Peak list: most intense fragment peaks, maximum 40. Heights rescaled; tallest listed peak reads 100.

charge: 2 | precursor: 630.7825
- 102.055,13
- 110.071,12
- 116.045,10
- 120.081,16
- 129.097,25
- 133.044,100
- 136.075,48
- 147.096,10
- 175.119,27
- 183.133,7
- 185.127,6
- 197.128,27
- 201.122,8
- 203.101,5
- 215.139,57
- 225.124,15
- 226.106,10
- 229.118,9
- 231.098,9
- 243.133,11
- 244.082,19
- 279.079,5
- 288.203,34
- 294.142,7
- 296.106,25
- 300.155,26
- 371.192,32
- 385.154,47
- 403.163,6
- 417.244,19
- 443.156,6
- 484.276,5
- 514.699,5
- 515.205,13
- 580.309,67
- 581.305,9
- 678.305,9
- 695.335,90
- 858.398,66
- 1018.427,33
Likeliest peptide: ELC[Carbamidomethyl]YDYEIR 99%
Mods: carbamidomethylation on C3; Mass error: +1.0 ppm; Intensity explained: 68%; Taxon: Mus musculus; Measured neutral mass: 1259.550 Da; Specificity: one end was not made by the enzyme; Order not fixed by the main ion series: E1-L2
Fragment assignments: [(102.06, "a1"), (133.04, "imm. C(cam)"), (136.08, "imm. Y"), (175.12, "y1"), (215.14, "a2"), (225.12, "b2-H2O"), (243.13, "b2"), (288.20, "y2"), (385.15, "b3-H2O"), (403.16, "b3"), (417.24, "y3"), (580.31, "y4"), (678.31, "y5-NH3"), (695.34, "y5"), (858.40, "y6"), (1018.43, "y7")]

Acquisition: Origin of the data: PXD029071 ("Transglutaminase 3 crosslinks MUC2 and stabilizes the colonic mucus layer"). Species sampled: Mus musculus. Protease for the digest: trypsin. The data come from Q Exactive HF.